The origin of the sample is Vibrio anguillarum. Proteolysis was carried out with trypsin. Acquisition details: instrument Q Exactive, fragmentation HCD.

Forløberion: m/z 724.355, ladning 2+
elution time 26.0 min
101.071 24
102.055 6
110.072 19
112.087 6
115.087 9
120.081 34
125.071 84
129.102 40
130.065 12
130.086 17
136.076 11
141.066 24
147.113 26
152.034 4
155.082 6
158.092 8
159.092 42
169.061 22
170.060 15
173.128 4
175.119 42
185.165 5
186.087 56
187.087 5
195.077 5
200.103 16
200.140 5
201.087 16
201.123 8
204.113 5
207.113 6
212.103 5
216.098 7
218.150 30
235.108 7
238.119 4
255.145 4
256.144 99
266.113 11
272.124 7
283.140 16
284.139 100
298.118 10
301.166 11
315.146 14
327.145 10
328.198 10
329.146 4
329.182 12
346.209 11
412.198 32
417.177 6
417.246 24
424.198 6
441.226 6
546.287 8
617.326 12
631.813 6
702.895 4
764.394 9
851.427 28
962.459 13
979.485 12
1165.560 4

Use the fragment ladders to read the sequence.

The precursor at m/z 724.355 with charge 2+ has a neutral mass of 1446.695 Da.

Beginning at water plus a proton (19.018), read the y ions from the C-terminus:
y1 147.113: +128.095 = K
y2 218.150: +71.037 = A
y3 346.209: +128.059 = Q
y4 417.246: +71.037 = A
y5 546.287: +129.041 = E
y6 617.326: +71.039 = A
y7 764.394: +147.068 = F
y8 851.427: +87.033 = S
y9 979.485: +128.058 = Q
y10 1165.560: +186.075 = W
Difference between MH+ and the last y ion: 282.14 = a stretch that the mass alone does not identify

The b ions, taken from the N-terminus, build up from a proton (1.007):
b2 186.087: +185.080 = a gap, perhaps A + N, or G + Q
b3 283.140: +97.053 = P

These steps get as far as [gap 185.080]PWQSFAEAQAK, leaving the gaps open.

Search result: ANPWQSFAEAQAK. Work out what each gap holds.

AN weighs 185.080, for the gap of 185.080.
Its calculated mass is 1446.689 Da, and the precursor gives 1446.695.

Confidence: confident
Annotated peaks: 101.071 = imm Q, 102.055 = imm E, 120.081 = imm F, 129.102 = y1-H2O, 130.086 = y1-NH3, 147.113 = y1, 158.092 = a2, 159.092 = imm W, 169.061 = b2-NH3, 186.087 = b2, 200.140 = y2-H2O, 201.123 = y2-NH3, 218.150 = y2, 255.145 = a3, 266.113 = b3-NH3, 272.124 = internal AEA, 283.140 = b3, 328.198 = y3-H2O, 329.146 = internal EAQ, 329.182 = y3-NH3, 346.209 = y3, 412.198 = internal PWQ, 417.246 = y4, 546.287 = y5, 617.326 = y6, 631.813 = y11++, 764.394 = y7, 851.427 = y8, 962.459 = y9-NH3, 979.485 = y9, 1165.560 = y10